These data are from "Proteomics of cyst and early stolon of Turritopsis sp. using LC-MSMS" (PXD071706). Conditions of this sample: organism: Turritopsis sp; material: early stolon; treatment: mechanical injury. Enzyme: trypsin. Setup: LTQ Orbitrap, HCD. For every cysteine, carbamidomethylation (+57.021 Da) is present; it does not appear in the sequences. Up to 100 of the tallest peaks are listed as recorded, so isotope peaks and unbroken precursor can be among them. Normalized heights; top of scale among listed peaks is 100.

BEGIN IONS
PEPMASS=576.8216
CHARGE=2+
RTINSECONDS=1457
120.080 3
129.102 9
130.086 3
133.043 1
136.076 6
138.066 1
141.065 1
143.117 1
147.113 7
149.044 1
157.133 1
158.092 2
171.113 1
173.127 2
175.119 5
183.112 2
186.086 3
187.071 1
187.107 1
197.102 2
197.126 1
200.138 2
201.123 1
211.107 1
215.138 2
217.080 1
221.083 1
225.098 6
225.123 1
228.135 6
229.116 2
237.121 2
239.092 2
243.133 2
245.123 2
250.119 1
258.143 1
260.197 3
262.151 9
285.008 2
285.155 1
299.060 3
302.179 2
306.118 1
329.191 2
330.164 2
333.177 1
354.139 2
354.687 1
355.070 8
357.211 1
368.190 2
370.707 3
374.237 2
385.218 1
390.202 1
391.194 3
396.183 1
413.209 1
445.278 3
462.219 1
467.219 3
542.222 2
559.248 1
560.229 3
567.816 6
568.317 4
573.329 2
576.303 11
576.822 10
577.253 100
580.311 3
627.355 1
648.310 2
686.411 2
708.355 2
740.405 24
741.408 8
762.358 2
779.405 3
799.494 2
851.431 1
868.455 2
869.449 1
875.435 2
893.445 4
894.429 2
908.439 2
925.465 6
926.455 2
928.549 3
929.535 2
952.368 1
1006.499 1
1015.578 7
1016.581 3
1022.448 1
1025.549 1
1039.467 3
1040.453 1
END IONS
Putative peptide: not identified